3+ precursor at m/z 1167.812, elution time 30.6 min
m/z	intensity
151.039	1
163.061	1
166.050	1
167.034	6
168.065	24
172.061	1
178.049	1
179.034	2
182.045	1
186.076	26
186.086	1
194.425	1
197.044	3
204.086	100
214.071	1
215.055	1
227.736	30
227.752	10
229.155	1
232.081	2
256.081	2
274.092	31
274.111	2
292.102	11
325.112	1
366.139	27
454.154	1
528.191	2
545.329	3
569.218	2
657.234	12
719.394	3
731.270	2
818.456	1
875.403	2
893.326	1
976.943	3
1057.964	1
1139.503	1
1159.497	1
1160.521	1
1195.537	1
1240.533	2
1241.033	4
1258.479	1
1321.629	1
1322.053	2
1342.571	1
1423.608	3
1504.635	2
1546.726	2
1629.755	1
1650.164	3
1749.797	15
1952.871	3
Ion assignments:
y5 545.329
y7 +SS 719.394
y8 +V 818.456
ox HexNAc-2H2O 168.065
ox HexNAc-H2O 186.076
ox HexNAc 204.086
ox NeuAc-H2O 274.092
ox NeuAc 292.102
ox HexHexNAc 366.139
ox Hex2HexNAc 528.191
ox HexHexNAcNeuAc 657.234
Y1^2 875.403
Y2^2 976.943
Y3^2 1057.964
Y0 1546.726
Y1 1749.797
Y2 1952.871
Peptide call: GN[Glycan:HexNAc5Hex4NeuAc1]YSC[Carbamidomethyl]FVSSPSITK (0.90)
Modifications: an N-glycan of composition HexNAc5Hex4NeuAc1 on N2 and carbamidomethylation on C5 | Theoretical neutral mass: 3500.4169 Da | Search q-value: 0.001

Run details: Protein digestion was performed with trypsin. Fragmentation was done with HCD.